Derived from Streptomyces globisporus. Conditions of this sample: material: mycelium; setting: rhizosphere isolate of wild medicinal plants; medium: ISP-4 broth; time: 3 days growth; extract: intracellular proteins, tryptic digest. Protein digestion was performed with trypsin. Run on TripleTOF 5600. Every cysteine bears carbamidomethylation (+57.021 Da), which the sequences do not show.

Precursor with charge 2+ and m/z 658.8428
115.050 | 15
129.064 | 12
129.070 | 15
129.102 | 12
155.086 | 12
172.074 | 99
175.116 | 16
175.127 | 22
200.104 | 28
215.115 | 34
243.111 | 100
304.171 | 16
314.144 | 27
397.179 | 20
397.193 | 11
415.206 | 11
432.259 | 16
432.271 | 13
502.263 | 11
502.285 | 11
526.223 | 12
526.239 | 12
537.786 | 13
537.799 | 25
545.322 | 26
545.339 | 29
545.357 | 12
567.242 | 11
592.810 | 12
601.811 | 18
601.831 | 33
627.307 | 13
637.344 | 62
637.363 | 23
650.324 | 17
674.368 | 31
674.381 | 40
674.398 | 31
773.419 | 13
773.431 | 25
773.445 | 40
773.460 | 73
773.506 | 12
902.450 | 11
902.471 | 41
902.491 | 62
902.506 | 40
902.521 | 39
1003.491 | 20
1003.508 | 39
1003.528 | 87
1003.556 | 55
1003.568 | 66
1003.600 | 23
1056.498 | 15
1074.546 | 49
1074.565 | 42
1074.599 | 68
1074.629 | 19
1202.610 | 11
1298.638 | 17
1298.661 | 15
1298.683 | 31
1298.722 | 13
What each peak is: {"b3": 243.111, "b2": 172.074, "y8": 1003.528, "y7": 902.491, "y9": 1074.565, "y5": 674.381, "y6": 773.445, "a3": 215.115, "y11++": 601.831, "y4": 545.339, "int. GAA": 200.104, "b4": 314.144, "y9++": 537.799, "b5-H2O": 397.179, "precursor-NH3++": 650.324, "y1": 175.116, "y3": 432.259, "b1": 115.050, "b6-H2O": 526.223, "y11-H2O++": 592.810}
Best hit: [+43.0058]-AGAATEVELKER
Certainty: strong, 85%
Other candidates: n/a
PTMs: carbamylation on the N-terminus | Elemental formula: C54H93N17O21 | Precursor mass error: -1.6 ppm | Explained intensity: 41% | Bond coverage: 10 of 11 | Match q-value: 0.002 | Protein's organism: Streptomyces globisporus | Measured neutral mass: 1315.671 Da | Order not fixed by the main ion series: K10-E11